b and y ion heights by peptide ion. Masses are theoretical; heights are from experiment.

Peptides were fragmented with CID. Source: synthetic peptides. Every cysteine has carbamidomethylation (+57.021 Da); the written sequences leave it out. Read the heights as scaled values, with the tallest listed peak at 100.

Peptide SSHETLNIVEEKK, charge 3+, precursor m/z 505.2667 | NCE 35
147.113,3.4 (y1+)
175.071,5.1 (b2+)
267.150,1.7 (y4++)
275.208,28.8 (y2+)
312.130,3.4 (b3+)
316.684,25.4 (y5++)
328.156,3.4 (b6++)
373.226,13.6 (y6++)
385.177,11.9 (b7++)
404.250,13.6 (y3+)
430.248,16.9 (y7++)
441.173,39.0 (b4+)
491.254,18.6 (b9++)
533.293,78.0 (y4+)
537.314,13.6 (y9++)
542.221,6.8 (b5+)
555.775,8.5 (b10++)
601.835,35.6 (y10++)
620.296,16.9 (b11++)
632.361,100.0 (y5+)
655.305,15.3 (b6+)
670.364,35.6 (y11++)
684.344,5.1 (b12++)
745.445,15.3 (y6+)
769.348,56.0 (b7+)
859.488,6.8 (y7+)
882.432,37.3 (b8+)
981.500,6.8 (b9+)
1110.543,1.7 (b10+)
1239.585,3.4 (b11+)

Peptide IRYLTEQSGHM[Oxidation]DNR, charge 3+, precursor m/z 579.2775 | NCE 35
270.192,1.8 (b2+)
289.162,47.3 (y2+)
344.645,5.5 (y5++)
373.156,1.8 (y6++)
404.189,3.6 (y3+)
416.672,3.6 (y7++)
480.701,3.6 (y8++)
496.264,1.8 (b8++)
545.223,3.6 (y9++)
546.340,12.7 (b4+)
551.224,9.1 (y4+)
593.304,7.3 (b10++)
647.388,3.6 (b5+)
666.822,3.6 (b11++)
688.283,5.5 (y5+)
724.335,100.0 (b12++)
733.820,5.5 (y12++)
745.305,5.5 (y6+)
776.430,14.6 (b6+)
781.357,1.8 (b13++)
811.871,3.6 (y13++)
832.337,5.5 (y7+)
904.489,5.5 (b7+)
991.521,3.6 (b8+)
1048.542,5.5 (b9+)

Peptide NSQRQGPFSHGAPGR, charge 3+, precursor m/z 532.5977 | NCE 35
175.119,3.0 (y1+)
202.082,2.0 (b2+)
297.659,27.0 (y6++)
329.193,15.0 (y3+)
330.141,3.0 (b3+)
341.175,13.0 (y7++)
384.691,2.0 (b7++)
400.230,12.0 (y4+)
457.252,100.0 (y5+)
458.225,21.0 (b8++)
463.236,13.0 (y9++)
486.242,11.0 (b4+)
491.746,17.0 (y10++)
501.741,9.0 (b9++)
555.776,3.0 (y11++)
570.271,21.0 (b10++)
594.311,27.0 (y6+)
598.781,15.0 (b11++)
614.300,5.0 (b5+)
634.300,24.0 (b12++)
671.322,12.0 (b6+)
681.343,19.0 (y7+)
682.826,5.0 (b13++)
697.855,19.0 (y13++)
711.337,9.0 (b14++)
741.371,10.0 (y14++)
828.411,4.0 (y8+)
915.443,16.0 (b8+)
1002.475,18.0 (b9+)

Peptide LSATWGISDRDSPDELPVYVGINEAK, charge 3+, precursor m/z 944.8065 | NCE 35
461.235,3.0 (y4+)
545.301,25.0 (y10++)
559.287,2.0 (b5+)
574.320,2.0 (y5+)
601.794,2.0 (b11++)
616.309,2.0 (b6+)
631.341,18.0 (y6+)
693.836,2.0 (b13++)
729.393,3.0 (b7+)
730.409,10.0 (y7+)
751.350,4.0 (b14++)
772.404,11.0 (y14++)
815.871,15.0 (b15++)
816.425,17.0 (b8+)
872.413,58.0 (b16++)
873.433,22.0 (y16++)
893.473,19.0 (y8+)
920.939,4.0 (b17++)
931.452,1.0 (b9+)
970.473,5.0 (b18++)
992.541,5.0 (y9+)
1008.997,3.0 (y18++)
1052.005,5.0 (b19++)
1052.513,23.0 (y19++)
1087.553,2.0 (b10+)
1089.594,100.0 (y10+)
1101.539,12.0 (b20++)
1109.055,5.0 (y20++)
1130.050,3.0 (b21++)
1137.566,25.0 (y21++)
1186.592,5.0 (b22++)
1202.678,8.0 (y11+)
1230.606,14.0 (y22++)
1243.614,2.0 (b23++)
1281.130,6.0 (y23++)
1289.612,9.0 (b12+)
1308.135,1.0 (b24++)
1316.648,4.0 (y24++)
1331.721,2.0 (y12+)
1343.653,2.0 (b25++)
1543.800,1.0 (y14+)
1630.832,2.0 (y15+)
1743.818,11.0 (b16+)
1745.859,5.0 (y16+)